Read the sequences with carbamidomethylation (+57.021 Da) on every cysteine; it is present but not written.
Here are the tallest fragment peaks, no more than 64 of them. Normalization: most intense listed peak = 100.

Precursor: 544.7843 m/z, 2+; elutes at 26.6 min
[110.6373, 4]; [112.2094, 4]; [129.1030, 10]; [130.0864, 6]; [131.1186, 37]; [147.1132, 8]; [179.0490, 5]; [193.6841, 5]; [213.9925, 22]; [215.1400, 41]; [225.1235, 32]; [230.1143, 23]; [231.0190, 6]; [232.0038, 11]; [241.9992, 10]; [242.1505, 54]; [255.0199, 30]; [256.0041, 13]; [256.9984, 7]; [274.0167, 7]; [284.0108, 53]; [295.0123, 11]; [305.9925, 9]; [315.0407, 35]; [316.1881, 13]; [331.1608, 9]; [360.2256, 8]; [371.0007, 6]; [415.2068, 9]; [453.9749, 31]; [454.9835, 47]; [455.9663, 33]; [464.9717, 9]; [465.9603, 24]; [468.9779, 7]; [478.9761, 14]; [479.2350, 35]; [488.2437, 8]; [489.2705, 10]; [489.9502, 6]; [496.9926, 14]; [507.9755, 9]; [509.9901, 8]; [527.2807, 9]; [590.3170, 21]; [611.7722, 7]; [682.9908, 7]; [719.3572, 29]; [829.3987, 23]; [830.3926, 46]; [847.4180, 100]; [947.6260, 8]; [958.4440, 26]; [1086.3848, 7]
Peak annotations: 147.1132 (y1 +K), 360.2256 (y3 +NV), 489.2705 (y4 +E), 590.3170 (y5 +T), 719.3572 (y6 +E), 847.4180 (y7 +Q), 488.2437 (y8^2 +Q), 242.1505 (b2 +LQ), 129.1030 (y1-H2O), 130.0864 (y1-NH3), 830.3926 (y7-NH3), 415.2068 (y7-H2O^2), 958.4440 (y8-NH3), 479.2350 (y8-H2O^2), 225.1235 (b2-NH3)
Peptide call: LQQETENVK
P(correct): 0.99
Modified residues: none
Formula: C45H77N13O18
Error: +2.8 ppm
Protein match: Keratin, type II cuticular Hb2 (KRT82, Q9NSB4)
Neutral mass: 1087.554 Da

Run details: Sample from Homo sapiens. Proteolytic enzyme: trypsin. Fragmentation: HCD.